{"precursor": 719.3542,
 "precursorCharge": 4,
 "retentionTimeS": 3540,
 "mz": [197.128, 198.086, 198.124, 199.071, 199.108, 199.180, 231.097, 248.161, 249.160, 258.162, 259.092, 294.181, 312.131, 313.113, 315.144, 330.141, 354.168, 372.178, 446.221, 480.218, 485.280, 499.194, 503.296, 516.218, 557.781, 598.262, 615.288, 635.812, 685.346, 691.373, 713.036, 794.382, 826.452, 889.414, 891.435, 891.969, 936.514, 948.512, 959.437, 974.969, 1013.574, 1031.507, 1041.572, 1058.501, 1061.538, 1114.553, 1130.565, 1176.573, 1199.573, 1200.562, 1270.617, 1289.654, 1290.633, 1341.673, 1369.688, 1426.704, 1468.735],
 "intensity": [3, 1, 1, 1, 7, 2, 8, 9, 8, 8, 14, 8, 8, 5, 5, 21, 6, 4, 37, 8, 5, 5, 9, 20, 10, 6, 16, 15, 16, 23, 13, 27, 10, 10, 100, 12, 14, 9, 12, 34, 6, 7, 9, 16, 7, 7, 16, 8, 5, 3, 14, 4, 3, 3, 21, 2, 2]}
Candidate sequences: {"NSQWVPTLPNSSHHLDAVPCSTTINR": "99%"}
PTMs: none
Calculated monoisotopic mass: 2873.3879 Da
Precursor neutral mass: 2873.388 Da
Residues the ladder does not order: N1-Q3, P6-T7, P9-H13, A17-V18, S21-T22, T23-R26
Labelled peaks: 197.128 -> internal VP, 199.108 -> internal PT, 312.131 -> b3-18, 313.113 -> b3-17, 315.144 -> internal QW, 330.141 -> b3, 446.221 -> y8^2+, 485.280 -> y4-18, 499.194 -> b4-17, 503.296 -> y4, 516.218 -> b4, 598.262 -> b5-17, 615.288 -> b5, 691.373 -> y6, 794.382 -> y7, 891.435 -> y8, 974.969 -> y18^2+, 1031.507 -> y19^2+, 1061.538 -> y10, 1130.565 -> y21^2+, 1176.573 -> y11, 1289.654 -> y12, 1426.704 -> y13

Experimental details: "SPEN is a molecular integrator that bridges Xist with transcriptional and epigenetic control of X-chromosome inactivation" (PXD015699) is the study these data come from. Sample source (organism): Mus musculus. Conditions of this sample: material: nuclear extract; extract: GFP-trap immunoprecipitate. For digestion, trypsin was used. Instrument = Q Exactive HF-X; fragmentation = HCD.